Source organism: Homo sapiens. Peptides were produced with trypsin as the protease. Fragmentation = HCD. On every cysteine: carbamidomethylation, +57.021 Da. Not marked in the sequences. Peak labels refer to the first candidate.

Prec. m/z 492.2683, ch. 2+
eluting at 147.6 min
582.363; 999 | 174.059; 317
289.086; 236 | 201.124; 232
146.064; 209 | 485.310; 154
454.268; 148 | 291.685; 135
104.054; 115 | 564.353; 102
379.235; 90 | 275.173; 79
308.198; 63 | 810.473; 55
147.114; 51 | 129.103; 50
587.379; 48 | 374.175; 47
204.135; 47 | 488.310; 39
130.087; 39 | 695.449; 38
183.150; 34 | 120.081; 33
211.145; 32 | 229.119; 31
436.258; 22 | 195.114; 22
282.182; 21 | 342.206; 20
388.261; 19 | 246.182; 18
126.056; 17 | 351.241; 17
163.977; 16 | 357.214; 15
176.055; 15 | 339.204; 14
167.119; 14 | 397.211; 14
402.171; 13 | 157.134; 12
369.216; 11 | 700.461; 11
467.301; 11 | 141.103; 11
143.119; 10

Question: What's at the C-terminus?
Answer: That is lysine (K).

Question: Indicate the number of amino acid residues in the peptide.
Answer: 9 residues.

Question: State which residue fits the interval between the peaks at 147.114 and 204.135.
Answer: The observed gap, 57.021, agrees with the residue mass of glycine (G), 57.021.

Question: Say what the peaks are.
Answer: y1 +K at 147.114, y2 +G at 204.135, y3 +A at 275.173, y4 +L at 388.261, y5 +P at 485.310, y6 +P at 582.363, y6++ at 291.685, y7 +I at 695.449, y8 +D at 810.473, b1 +[Acetyl]-M at 174.059, b2 +D at 289.086, b3 +I at 402.171, y1-H2O at 129.103, y1-NH3 at 130.087, a1 at 146.064, a3 at 374.175, int PP-CO at 167.119, int IP-CO at 183.150, int PP at 195.114, int DI-CO at 201.124, int IP at 211.145, int DI at 229.119, int PLA at 282.182, int IPP at 308.198, int PLAG at 339.204, int PPLA at 379.235, int PPLAG at 436.258, Imm-M at 104.054

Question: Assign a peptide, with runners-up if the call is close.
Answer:
#1 [Acetyl]-MDIPPLAGK (prob. 0.99)

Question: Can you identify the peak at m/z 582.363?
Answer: m/z 582.363 = y6; the last 6 residues (PPLAGK), charge 1+.

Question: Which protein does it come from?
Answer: Transmembrane 6 superfamily member 2 (TM6SF2, Q9BZW4), residues 1 to 9.

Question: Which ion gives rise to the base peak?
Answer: It is y6 at m/z 582.363: the last 6 residues (PPLAGK), charge 1+.